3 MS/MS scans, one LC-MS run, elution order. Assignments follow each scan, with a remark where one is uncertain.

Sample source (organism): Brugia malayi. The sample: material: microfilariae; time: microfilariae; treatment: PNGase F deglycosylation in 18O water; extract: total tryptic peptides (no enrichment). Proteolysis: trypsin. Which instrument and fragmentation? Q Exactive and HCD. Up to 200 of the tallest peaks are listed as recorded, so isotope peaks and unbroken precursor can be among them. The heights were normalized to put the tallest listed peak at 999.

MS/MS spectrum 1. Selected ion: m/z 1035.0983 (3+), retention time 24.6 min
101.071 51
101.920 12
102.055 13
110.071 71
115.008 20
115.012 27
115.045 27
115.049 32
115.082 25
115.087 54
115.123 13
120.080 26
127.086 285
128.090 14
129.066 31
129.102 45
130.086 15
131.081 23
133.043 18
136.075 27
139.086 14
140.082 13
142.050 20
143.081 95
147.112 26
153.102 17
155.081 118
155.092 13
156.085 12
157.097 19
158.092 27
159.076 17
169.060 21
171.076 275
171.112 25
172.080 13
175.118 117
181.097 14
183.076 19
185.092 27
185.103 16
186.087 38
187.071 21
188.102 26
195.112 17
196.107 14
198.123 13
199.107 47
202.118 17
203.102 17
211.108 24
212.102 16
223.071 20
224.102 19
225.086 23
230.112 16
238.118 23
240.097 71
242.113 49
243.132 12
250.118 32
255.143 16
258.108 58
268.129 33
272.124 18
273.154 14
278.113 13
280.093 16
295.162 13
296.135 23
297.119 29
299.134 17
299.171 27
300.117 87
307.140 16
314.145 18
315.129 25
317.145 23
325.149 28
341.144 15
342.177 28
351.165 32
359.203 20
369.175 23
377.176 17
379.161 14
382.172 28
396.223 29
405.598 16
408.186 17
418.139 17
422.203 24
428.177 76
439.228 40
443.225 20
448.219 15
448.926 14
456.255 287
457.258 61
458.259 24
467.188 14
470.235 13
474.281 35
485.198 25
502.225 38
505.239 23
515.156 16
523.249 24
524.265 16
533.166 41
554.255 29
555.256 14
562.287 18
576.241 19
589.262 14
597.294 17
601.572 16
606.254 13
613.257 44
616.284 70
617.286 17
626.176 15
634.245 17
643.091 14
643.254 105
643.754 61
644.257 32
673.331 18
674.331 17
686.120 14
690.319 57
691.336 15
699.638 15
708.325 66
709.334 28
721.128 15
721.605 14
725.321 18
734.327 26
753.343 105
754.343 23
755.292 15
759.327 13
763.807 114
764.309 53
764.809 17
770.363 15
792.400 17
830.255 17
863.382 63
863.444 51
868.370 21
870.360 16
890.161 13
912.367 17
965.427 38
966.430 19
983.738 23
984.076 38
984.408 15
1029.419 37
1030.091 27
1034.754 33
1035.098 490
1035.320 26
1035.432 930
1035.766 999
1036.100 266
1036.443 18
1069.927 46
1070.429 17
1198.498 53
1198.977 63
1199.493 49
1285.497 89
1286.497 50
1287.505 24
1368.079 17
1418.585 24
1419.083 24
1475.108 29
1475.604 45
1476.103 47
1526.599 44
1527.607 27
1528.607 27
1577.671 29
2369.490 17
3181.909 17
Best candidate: GPP(+15.99)GPTGQP(+15.99)GSP(+15.99)GEQGQP(+15.99)GAP(+15.99)GSC(+57.02)DHC(+57.02)PP(+15.99)AR, 70%
Annotated peaks: parent^3+ M+2 at 1035.766; parent^3+ M+1 at 1035.432; parent^3+ at 1035.098; y4 at 456.255; a2 at 127.086; internal P(+15.99)G at 171.076; parent^3+ M+3 at 1036.100; b2 at 155.081; y1 at 175.118; y14^2+ at 763.807; y11^2+ at 643.254; y6 at 753.343; internal P(+15.99)G-CO at 143.081; y11 at 1285.497; internal P(+15.99)GE at 300.117; internal P(+15.99)GEQ at 428.177; internal EQ-H2O at 240.097; immonium H at 110.071; y5 at 616.284; b8 at 708.325; y11^2+ M+1 at 643.754; y4 M+1 at 457.258; internal EQ at 258.108; b8-H2O at 690.319; y14^2+ M+1 at 764.309; immonium Q at 101.071; y11 M+1 at 1286.497; internal QP(+15.99) at 242.113; y29^2+ M+2 at 1476.103; internal PT at 199.107; y20^2+ at 1069.927; y29^2+ M+1 at 1475.604; y14 at 1526.599; internal P(+15.99)GEQGQ at 613.257; internal P(+15.99)GSC(+57.02)D at 533.166; y4-NH3 at 439.228; internal GQ at 186.087; b11 at 965.427; y29^3+ M+1 at 984.076; parent-NH3^3+ at 1029.419; b3 at 268.129; b3-H2O at 250.118; y11^2+ M+2 at 644.257; internal GA at 129.066; y29^2+ at 1475.108; b17 at 1577.671; internal P(+15.99)GPTGQ at 554.255; internal GEQ-H2O at 297.119; b8 M+1 at 709.334; b4 at 325.149; y3-NH3 at 342.177; y1-NH3 at 158.092; y14 M+1 at 1527.607; internal AP(+15.99) at 185.092; y14 M+2 at 1528.607; internal GEQ at 315.129; internal PT-CO at 171.112; internal P(+15.99)GEQG at 485.198; internal PP(+15.99) at 211.108; y4 M+2 at 458.259; b6 at 523.249; y28^2+ M+1 at 1419.083; y11 M+2 at 1287.505; y28^2+ at 1418.585; b5 at 422.203; y6 M+1 at 754.343; internal P(+15.99)GPT at 369.175; b6-H2O at 505.239; internal TG-CO at 131.081; y29^3+ at 983.738; internal GE at 187.071; y7 at 868.370; internal GE-H2O at 169.060; y3 at 359.203; b11 M+1 at 966.430; internal AP(+15.99)-CO at 157.097; immonium C(cam) at 133.043; internal QGQ at 314.145; y6^2+ at 377.176; internal GQP(+15.99) at 299.134; y11-H2O^2+ at 634.245; internal TG at 159.076; y5 M+1 at 617.286; internal P(+15.99)GSC(+57.02) at 418.139; y20^2+ M+1 at 1070.429; y14^2+ M+2 at 764.809; b4-H2O at 307.140; internal EQ-CO at 230.112; y14-NH3^2+ at 755.292; y29^3+ M+2 at 984.408; internal PT-H2O at 181.097; a2 M+1 at 128.090; internal P(+15.99)GPTGQ M+1 at 555.256; internal P(+15.99)G M+1 at 172.080; immonium E at 102.055; b2 M+1 at 156.085

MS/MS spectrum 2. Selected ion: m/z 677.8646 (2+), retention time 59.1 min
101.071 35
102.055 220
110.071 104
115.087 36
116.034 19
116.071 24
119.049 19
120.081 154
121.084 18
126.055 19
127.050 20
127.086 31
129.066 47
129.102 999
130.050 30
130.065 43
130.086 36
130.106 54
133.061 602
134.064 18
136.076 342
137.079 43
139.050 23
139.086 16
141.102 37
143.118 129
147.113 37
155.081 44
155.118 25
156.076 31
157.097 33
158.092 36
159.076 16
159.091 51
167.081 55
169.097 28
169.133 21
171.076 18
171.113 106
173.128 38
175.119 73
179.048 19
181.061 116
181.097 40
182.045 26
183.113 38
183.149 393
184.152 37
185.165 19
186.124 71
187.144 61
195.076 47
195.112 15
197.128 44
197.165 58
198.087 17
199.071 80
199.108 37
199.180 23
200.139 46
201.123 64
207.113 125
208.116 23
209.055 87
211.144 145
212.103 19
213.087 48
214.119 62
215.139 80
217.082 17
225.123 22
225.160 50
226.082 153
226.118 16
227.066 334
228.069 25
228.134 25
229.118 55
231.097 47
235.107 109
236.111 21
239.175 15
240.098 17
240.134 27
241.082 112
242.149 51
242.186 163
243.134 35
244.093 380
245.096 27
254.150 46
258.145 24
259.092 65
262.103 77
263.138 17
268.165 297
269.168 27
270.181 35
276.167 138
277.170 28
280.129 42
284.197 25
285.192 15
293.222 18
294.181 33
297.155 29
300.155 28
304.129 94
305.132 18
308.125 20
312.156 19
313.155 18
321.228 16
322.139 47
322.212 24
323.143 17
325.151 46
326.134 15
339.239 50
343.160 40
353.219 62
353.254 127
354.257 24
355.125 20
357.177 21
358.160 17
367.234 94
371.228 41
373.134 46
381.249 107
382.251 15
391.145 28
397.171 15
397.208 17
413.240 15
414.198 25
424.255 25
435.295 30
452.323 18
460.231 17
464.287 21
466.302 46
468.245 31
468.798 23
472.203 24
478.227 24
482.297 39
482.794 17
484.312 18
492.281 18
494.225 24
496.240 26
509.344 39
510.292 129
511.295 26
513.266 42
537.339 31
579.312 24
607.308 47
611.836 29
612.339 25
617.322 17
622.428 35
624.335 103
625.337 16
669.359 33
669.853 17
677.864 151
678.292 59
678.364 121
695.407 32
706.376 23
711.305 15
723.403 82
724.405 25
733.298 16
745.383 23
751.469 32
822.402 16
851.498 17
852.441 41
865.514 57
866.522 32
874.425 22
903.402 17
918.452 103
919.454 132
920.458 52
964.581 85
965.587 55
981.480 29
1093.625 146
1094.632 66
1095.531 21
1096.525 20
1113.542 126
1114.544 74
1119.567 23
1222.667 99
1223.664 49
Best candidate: LKPIGLENVEEN, 99%
Modified residues: none | Mass error: +0.5 ppm | Cleavages seen: 10 of 11 | Protein's organism: Brugia malayi | Order not fixed by the main ion series: L1-K2
Annotated peaks: y1 at 133.061; y2-H2O at 244.093; internal PIG at 268.165; immonium E at 102.055; b2 at 242.186; parent^2+ at 677.864; b10 at 1093.625; internal PIGLE at 510.292; y10 at 1113.542; parent^2+ M+1 at 678.364; internal PIGL at 381.249; internal PIGLEN at 624.335; b11 at 1222.667; b7-H2O^2+ at 367.234; b9 at 964.581; y2 at 262.103; y10 M+1 at 1114.544; b10 M+1 at 1094.632; b8 at 865.514; b9 M+1 at 965.587; b2-NH3 at 225.160; b3 at 339.239; b11 M+1 at 1223.664; internal ENV-H2O at 325.151; y3-H2O at 373.134; internal ENV at 343.160; b5 at 509.344; b6 at 622.428; b7 at 751.469; b8 M+1 at 866.522; b4-NH3 at 435.295; b11^2+ at 611.836; internal GLE at 300.155; y3 at 391.145; y2-H2O M+1 at 245.096; internal PIG M+1 at 269.168; internal PIGLE M+1 at 511.295; internal GLEN at 414.198; b8-H2O^2+ at 424.255; b11^2+ M+1 at 612.339; internal IGL at 284.197; y4-H2O at 472.203; b3-NH3 at 322.212; internal LEN at 357.177; y10-H2O at 1095.531; y10-H2O M+1 at 1096.525; y1-NH3 at 116.034; b4 at 452.323; y1 M+1 at 134.064; y8 at 903.402; internal VEE at 358.160; y6 at 733.298; b3-H2O at 321.228; internal PIGLEN M+1 at 625.337; internal IGLE at 413.240; internal PIGL M+1 at 382.251

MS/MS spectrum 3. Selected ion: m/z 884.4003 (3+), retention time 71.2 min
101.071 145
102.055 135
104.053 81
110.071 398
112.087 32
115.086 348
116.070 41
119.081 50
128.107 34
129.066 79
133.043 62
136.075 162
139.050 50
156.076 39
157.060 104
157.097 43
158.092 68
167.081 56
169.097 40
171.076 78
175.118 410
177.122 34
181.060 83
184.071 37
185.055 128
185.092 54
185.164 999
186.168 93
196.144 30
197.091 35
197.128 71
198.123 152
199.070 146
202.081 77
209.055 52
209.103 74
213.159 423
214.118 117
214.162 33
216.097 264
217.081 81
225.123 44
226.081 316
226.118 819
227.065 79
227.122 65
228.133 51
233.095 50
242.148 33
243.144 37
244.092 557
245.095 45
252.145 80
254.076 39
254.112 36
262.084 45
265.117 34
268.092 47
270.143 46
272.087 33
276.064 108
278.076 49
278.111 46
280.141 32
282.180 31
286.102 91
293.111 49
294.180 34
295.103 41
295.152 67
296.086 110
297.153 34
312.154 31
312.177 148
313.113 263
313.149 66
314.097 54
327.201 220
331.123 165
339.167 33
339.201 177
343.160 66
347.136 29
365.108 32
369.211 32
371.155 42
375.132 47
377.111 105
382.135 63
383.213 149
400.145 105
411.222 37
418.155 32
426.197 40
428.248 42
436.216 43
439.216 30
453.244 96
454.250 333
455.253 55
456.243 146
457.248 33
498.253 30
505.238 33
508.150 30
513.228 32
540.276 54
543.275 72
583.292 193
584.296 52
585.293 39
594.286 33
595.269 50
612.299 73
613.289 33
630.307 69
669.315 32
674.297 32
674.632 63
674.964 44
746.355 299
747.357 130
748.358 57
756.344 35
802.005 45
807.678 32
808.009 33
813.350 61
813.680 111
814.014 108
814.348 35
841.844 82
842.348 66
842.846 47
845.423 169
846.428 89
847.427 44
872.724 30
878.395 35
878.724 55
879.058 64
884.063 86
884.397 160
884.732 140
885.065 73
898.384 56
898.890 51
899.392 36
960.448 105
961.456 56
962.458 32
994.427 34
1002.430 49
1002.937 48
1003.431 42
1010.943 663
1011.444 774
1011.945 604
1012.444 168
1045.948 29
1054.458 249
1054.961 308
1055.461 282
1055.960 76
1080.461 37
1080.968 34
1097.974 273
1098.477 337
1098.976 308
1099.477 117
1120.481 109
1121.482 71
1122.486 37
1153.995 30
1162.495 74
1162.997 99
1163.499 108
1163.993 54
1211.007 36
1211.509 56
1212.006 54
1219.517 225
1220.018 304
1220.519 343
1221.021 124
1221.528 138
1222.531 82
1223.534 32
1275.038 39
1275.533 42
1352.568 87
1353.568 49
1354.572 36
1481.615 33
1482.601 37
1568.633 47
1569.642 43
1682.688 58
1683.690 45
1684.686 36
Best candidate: LVNESSPQLNSEMTC(+57.02)DVYEAAHR as its M+1 isotope, 99%
Modified residues: carbamidomethylation on C15 | Cleavages seen: 19 of 22 | Protein's organism: Brugia malayi | Order not fixed by the main ion series: L1-V2, P7-Q8, M13-T14
Annotated peaks: a2 at 185.164; internal PQ at 226.118; y17^2+ M+1 at 1011.444; y17^2+ at 1010.943; y17^2+ M+2 at 1011.945; internal NE at 244.092; b2 at 213.159; y1 at 175.118; immonium H at 110.071; y21^2+ M+2 at 1220.519; y19^2+ M+1 at 1098.477; y4 at 454.250; internal NE-H2O at 226.081; y18^2+ M+1 at 1054.961; y19^2+ M+2 at 1098.976; y21^2+ M+1 at 1220.018; y6 at 746.355; y18^2+ M+2 at 1055.461; y19^2+ at 1097.974; internal NE-CO at 216.097; internal NES-H2O at 313.113; y18^2+ at 1054.458; y21^2+ at 1219.517; b3 at 327.201; y5 at 583.292; internal PQL at 339.201; y7 at 845.423; y17^2+ M+3 at 1012.444; internal NES at 331.123; immonium Y at 136.075; parent^3+ M+1 at 884.397; internal PQ-CO at 198.123; y3 at 383.213; y2 at 312.177; b4 at 456.243; internal ES-H2O at 199.070; immonium Q at 101.071; parent^3+ M+2 at 884.732; immonium E at 102.055; y6 M+1 at 747.357; y21^2+ M+3 at 1221.021; y19^2+ M+3 at 1099.477; internal VN at 214.118; y21^3+ M+1 at 813.680; y9 at 1120.481; y20^2+ M+2 at 1163.499; y21^3+ M+2 at 814.014; internal C(+57.02)D at 276.064; y8 at 960.448; internal TC(+57.02)D at 377.111; y20^2+ M+1 at 1162.997; internal PQLN at 453.244; a2 M+1 at 186.168; y7 M+1 at 846.428; y11 at 1352.568; parent^3+ at 884.063; y14^2+ at 841.844; immonium M at 104.053; internal ES at 217.081; internal NS at 202.081; y18^2+ M+3 at 1055.960; internal AH at 209.103; y20^2+ at 1162.495; b6-H2O at 612.299; parent^3+ M+3 at 885.065; b5 at 543.275; y9 M+1 at 1121.482; b6 at 630.307; y1-NH3 at 158.092; y2-NH3 at 295.152; y14^2+ M+1 at 842.348; internal VNE at 343.160; internal SPQ at 313.149; internal PQ M+1 at 227.122; parent-NH3^3+ M+2 at 879.058; immonium C(cam) at 133.043; y21^3+ at 813.350; y14 at 1682.688; y6 M+2 at 748.358; y21-NH3^2+ M+1 at 1211.509; y15^2+ at 898.384; internal SP-H2O at 167.081; y8 M+1 at 961.456; parent-NH3^3+ M+1 at 878.724; y4 M+1 at 455.253; y20^2+ M+3 at 1163.993; y21-NH3^2+ M+2 at 1212.006; internal PQLNS at 540.276; internal SP at 185.092; y5 M+1 at 584.296; y15^2+ M+1 at 898.890; internal LN at 228.133; internal MT at 233.095; y11 M+1 at 1353.568; internal YE at 293.111; y17-NH3^2+ at 1002.430; y17-NH3^2+ M+1 at 1002.937; y14^2+ M+2 at 842.846; y13 at 1568.633; internal C(+57.02)DV at 375.132; internal TC(+57.02) at 262.084; internal NE M+1 at 245.095; y14 M+1 at 1683.690; y7 M+2 at 847.427; y13 M+1 at 1569.642; internal SP-CO at 157.097; a4 at 428.248; y17-NH3^2+ M+2 at 1003.431; y9 M+2 at 1122.486; internal NS-H2O at 184.071; y15^2+ M+2 at 899.392; y21-NH3^2+ at 1211.007; y14 M+2 at 1684.686; y11 M+2 at 1354.572; parent-NH3^3+ at 878.395; y21^3+ M+3 at 814.348; internal YE-CO at 265.117; b2 M+1 at 214.162; internal QL at 242.148; y12 at 1481.615; b4 M+1 at 457.248; y8 M+2 at 962.458; internal NESS at 418.155; immonium R-NH3 at 112.087; internal PQLNSE at 669.315; internal AAH at 280.141; internal MTC(+57.02)D at 508.150; b4-NH3 at 439.216; y18-NH3^2+ at 1045.948